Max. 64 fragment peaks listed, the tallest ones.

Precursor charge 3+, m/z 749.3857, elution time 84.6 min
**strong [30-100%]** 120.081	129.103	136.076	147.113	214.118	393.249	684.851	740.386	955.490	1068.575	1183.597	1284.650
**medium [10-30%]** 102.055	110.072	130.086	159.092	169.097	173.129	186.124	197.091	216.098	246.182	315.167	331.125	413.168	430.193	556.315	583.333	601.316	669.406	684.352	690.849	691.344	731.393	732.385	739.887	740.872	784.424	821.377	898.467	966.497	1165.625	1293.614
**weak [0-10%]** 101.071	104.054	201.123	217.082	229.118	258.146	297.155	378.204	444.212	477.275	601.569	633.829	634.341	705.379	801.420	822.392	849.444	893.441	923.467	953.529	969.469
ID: NSIFHRVVPDFICQGGDITK, probability 90%
Modified residues: none | Bond coverage: 6 of 19 | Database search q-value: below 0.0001 | Protein match: E3 SUMO-protein ligase RanBP2 (Ranbp2, Q9ERU9) | Measured neutral mass: 2245.135 Da | Order taken from the database: N1-I3, F4-R6, P9-D10, F11-I12, C13-T19
Peak annotations: 101.071 -> immonium Q | 110.072 -> immonium H | 120.081 -> immonium F | 129.103 -> y1-H2O | 130.086 -> y1-NH3 | 147.113 -> y1 | 258.146 -> y5-H2O²⁺ | 297.155 -> b3-H2O | 315.167 -> b3 | 378.204 -> b6²⁺ | 477.275 -> b8²⁺ | 821.377 -> y8 | 953.529 -> b8 | 966.497 -> y17²⁺ | 1165.625 -> b10 | 1293.614 -> y12

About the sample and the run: The sample was taken from Mus musculus. Sample details: strain: C57BL/10J; extract: SDS lysate, MED FASP LysC and trypsin digest. Cleaved with trypsin. MS instrument: Q Exactive HF | fragmentation: HCD.